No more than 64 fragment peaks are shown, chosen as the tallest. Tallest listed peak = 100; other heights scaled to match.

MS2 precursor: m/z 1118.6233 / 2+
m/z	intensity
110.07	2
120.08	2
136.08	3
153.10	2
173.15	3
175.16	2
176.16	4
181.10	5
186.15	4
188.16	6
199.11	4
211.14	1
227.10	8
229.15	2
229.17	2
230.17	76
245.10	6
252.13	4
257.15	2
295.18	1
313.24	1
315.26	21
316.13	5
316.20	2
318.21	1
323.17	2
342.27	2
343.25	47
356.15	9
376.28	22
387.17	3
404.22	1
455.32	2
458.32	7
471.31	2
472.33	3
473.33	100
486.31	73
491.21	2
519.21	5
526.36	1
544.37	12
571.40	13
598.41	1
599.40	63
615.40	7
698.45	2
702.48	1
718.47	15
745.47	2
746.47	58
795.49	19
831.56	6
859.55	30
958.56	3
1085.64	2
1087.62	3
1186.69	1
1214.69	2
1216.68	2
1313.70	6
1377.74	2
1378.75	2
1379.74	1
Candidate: [+229.1629]-LE[+14.0157]LFLPEEYPM[+15.9949]AAPK[+229.1629]
Confidence: 80%
Competing matches: [+229.1629]-LE[+14.0157]LFLPEEYP[+15.9949]MAAPK[+229.1629] (10%)
Taxon: Mus musculus; Neutral mass: 2235.232 Da
Peak assignments (top candidate): 120.08 -> immonium F | 136.08 -> immonium Y | 199.11 -> internal PE-CO | 211.14 -> internal LP | 227.10 -> internal PE | 229.15 -> internal E[+14.0157]L-CO | 230.17 -> cleaved tag | 245.10 -> internal PM[+15.9949] | 257.15 -> internal E[+14.0157]L | 315.26 -> a1 | 316.13 -> internal PM[+15.9949]A | 343.25 -> b1 | 356.15 -> internal PEE | 376.28 -> y1 | 387.17 -> internal PM[+15.9949]AA | 404.22 -> internal E[+14.0157]LF | 455.32 -> y2-H2O | 458.32 -> a2 | 473.33 -> y2 | 486.31 -> b2 | 519.21 -> internal PEEY | 526.36 -> y3-H2O | 544.37 -> y3 | 571.40 -> a3 | 599.40 -> b3 | 615.40 -> y4 | 718.47 -> a4 | 746.47 -> b4 | 795.49 -> y6-CH4SO | 831.56 -> a5 | 859.55 -> b5 | 958.56 -> y7-CH4SO | 1085.64 -> b7 | 1186.69 -> a8 | 1214.69 -> b8 | 1313.70 -> y10-CH4SO

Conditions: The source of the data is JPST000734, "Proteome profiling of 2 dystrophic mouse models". In terms of species, the sample is from Mus musculus. The proteins underwent trypsin digestion. MS instrument: Q Exactive | fragmentation: HCD.